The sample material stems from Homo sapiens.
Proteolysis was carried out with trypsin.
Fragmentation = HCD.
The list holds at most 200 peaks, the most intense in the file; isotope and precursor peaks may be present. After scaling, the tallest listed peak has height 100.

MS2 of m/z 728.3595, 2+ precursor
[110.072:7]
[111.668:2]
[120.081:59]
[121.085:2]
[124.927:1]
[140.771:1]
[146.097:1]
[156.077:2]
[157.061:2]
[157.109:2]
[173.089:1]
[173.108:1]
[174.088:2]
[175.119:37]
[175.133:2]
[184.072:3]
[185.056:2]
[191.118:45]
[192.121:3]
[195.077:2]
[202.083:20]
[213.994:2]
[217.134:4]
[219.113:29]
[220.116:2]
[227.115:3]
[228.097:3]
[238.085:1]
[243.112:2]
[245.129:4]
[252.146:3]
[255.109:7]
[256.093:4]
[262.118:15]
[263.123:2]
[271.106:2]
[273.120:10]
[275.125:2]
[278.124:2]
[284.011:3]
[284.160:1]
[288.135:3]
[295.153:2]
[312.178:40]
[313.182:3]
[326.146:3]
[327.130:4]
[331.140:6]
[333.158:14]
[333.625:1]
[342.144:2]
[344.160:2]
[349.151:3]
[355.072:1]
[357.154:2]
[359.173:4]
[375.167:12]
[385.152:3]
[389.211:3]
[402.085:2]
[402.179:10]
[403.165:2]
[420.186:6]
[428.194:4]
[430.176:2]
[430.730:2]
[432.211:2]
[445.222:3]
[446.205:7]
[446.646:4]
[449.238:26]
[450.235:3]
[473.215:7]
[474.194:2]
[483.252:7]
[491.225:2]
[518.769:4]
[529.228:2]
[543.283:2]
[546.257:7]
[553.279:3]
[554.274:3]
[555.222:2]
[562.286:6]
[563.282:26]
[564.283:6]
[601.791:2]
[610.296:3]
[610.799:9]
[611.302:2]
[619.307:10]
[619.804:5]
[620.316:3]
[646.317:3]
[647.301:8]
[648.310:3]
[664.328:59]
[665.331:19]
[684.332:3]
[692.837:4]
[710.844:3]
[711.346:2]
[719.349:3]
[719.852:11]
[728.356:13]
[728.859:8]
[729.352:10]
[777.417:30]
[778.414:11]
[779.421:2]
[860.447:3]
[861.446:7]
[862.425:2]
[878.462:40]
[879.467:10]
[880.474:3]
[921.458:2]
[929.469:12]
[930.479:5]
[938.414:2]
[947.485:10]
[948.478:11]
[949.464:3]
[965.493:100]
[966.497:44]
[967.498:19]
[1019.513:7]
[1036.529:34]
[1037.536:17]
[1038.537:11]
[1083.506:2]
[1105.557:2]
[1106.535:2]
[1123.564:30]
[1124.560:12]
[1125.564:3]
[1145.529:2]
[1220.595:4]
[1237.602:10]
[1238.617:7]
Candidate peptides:
#1 AFNSASTLTNHHR [almost certain]
Theoretical neutral mass: 1454.7015 Da | Precursor error: +2.0 ppm | Matched intensity: 83% | Cleavages seen: 12 of 12 | From protein: Zinc finger protein 829 (ZNF829, Q3KNS6) | Location: 332-344 | Observed mass: 1454.704 Da | Order taken from the database: none
Peak identities: 175.119 y1; 312.178 y2; 449.238 y3; 563.282 y4; 664.328 y5; 777.417 y6; 389.211 y6++; 878.462 y7; 965.493 y8; 483.252 y8++; 1036.529 y9; 518.769 y9++; 1123.564 y10; 562.286 y10++; 1237.602 y11; 619.307 y11++; 692.837 y12++; 219.113 b2; 333.158 b3; 420.186 b4; 491.225 b5; 157.109 y1-H2O; 295.153 y2-NH3; 432.211 y3-NH3; 546.257 y4-NH3; 646.317 y5-H2O; 647.301 y5-NH3; 860.447 y7-H2O; 430.730 y7-H2O++; 947.485 y8-H2O; 1019.513 y9-NH3; 1105.557 y10-H2O; 1106.535 y10-NH3; 553.279 y10-H2O++; 610.296 y11-H2O++; 610.799 y11-NH3++; 684.332 y12-NH3++; 402.179 b4-H2O; 403.165 b4-NH3; 473.215 b5-H2O; 191.118 a2; 719.349 p-H2O++; 719.852 p-NH3++; 728.356 p++; 174.088 internal NS-CO; 184.072 internal NS-H2O; 202.083 internal NS; 255.109 internal NSA-H2O; 262.118 internal FN; 273.120 internal NSA; 275.125 internal HH; 331.140 internal FNS-H2O; 349.151 internal FNS; 110.072 imm(H); 120.081 imm(F); 121.085 imm(F) isotope; 192.121 a2 isotope; 220.116 b2 isotope; 263.123 internal FN isotope; 313.182 y2 isotope; 564.283 y4 isotope; 611.302 y11-NH3++ isotope; 619.804 y11++ isotope; 648.310 y5-NH3 isotope; 665.331 y5 isotope; 728.859 p++ isotope; 778.414 y6 isotope; 779.421 y6 2nd isotope; 879.467 y7 isotope; 880.474 y7 2nd isotope; 966.497 y8 isotope; 967.498 y8 2nd isotope; 1037.536 y9 isotope; 1038.537 y9 2nd isotope; 1124.560 y10 isotope; 1125.564 y10 2nd isotope